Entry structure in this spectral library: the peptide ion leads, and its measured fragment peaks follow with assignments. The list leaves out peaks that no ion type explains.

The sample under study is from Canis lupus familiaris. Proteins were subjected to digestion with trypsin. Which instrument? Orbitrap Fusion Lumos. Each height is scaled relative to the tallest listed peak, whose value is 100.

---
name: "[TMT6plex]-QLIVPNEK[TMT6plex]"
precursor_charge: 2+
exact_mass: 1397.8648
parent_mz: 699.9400
mz: [230.170,330.234,341.145,358.229,376.276,443.318,471.313,505.318,556.402,584.398,619.363,655.467,683.466,691.429,716.415,815.483,928.570,1041.646]
intensity: [41.6,10.1,2.7,38.9,17.2,7.6,43.3,7.0,7.6,56.3,4.0,3.4,37.0,5.5,100.0,24.4,9.2,11.7]
annotation: ["whole tag","a1","PNE internal","b1","y1","a2","b2","y2","a3","b3","y3","a4","b4","prec-NH3^2+","y4","y5","y6","y7"]
Match confidence: 99%

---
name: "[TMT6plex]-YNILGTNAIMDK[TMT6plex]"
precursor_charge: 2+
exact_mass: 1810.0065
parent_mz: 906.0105
mz: [230.170,344.157,365.238,376.276,393.234,479.280,491.303,507.277,592.366,620.361,622.342,733.444,735.428,790.468,806.467,920.506,1005.555,1076.598,1078.579,1189.680,1191.661,1304.753,1418.778,1435.747]
intensity: [100.0,9.8,16.5,82.2,27.0,13.7,20.1,53.9,40.7,45.8,20.2,35.2,13.6,13.1,10.9,16.7,18.6,25.4,35.2,18.0,27.3,9.7,12.1,15.5]
annotation: ["whole tag","GTNA internal","a1","y1","b1","a2","y2","b2","a3","b3","y3","b4","y4","b5","y5","y6","b7","b8","y8","b9","y9","y10","y11","b11"]
Match confidence: 99%

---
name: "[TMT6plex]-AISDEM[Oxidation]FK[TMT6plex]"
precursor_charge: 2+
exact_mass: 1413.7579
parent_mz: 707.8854
mz: [230.170,273.212,301.207,376.275,386.297,414.292,523.343,588.357,606.381,616.351,675.887,717.402,735.424,745.393,828.425,937.482,1050.568]
intensity: [32.1,9.6,16.1,10.6,5.7,10.5,5.4,2.6,9.3,12.0,100.0,3.1,6.2,7.7,2.8,8.3,5.9]
annotation: ["whole tag","a1","b1","y1","a2","b2","y2","a4","y3-CH4SO","b4","prec-CH4SO^2+","a5","y4-CH4SO","b5","b6-CH4SO","y6-CH4SO","y7-CH4SO"]
Match confidence: 99%

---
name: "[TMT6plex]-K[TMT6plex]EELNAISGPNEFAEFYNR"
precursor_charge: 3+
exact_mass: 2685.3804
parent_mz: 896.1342
mz: [158.092,212.103,230.170,341.147,358.739,479.802,599.294,628.884,663.395,728.335,799.371,845.513,946.443,958.601,1072.641,1115.682,1143.679,1286.590,1343.597,1430.636]
intensity: [7.0,9.3,18.0,14.6,10.3,12.0,22.4,10.0,14.1,13.7,16.0,37.1,20.0,11.3,100.0,40.8,59.9,13.2,19.4,40.4]
annotation: ["y1-NH3","PN internal","whole tag","PNE internal","b2^2+","b4^2+","y4","b7^2+","b8-H2O^2+","y5","y6","b3","y7","b4","b5","a6","b6","y10","y11","y12"]
Match confidence: 99%